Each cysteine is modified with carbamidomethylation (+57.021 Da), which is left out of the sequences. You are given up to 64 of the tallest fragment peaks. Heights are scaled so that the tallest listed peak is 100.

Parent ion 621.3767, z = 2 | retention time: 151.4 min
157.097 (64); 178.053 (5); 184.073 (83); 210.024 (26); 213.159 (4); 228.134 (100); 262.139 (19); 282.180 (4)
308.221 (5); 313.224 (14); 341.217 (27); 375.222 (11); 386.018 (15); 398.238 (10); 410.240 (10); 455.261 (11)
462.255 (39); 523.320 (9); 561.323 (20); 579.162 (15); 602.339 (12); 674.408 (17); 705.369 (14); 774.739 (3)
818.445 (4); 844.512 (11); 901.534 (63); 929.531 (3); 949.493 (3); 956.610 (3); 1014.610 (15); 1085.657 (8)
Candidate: (+43.01)-LALGGILVSLDK 90%
Calculated mass: 1240.7391 Da | Intensity explained: 67% | Protein's organism: Salmo salar | Neutral mass: 1240.739 Da | Order taken from the database: D11-K12
Ion assignments: b1 157.097; internal-LV 213.159; b2 228.134; y2 262.139; a3 313.224; b3 341.217; y3 375.222; b4 398.238; b5 455.261; y4 462.255; y5 561.323; y6 674.408; y8 844.512; y9 901.534; y10 1014.610; y11 1085.657

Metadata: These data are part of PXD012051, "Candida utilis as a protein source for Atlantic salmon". Sample source (organism): Salmo salar. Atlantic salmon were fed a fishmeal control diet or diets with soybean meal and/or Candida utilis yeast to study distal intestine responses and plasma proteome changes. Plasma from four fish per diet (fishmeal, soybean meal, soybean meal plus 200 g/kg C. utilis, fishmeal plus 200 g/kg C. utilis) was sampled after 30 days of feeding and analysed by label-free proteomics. The sample: material: blood plasma. Protease used: trypsin. Spectra from Q Exactive.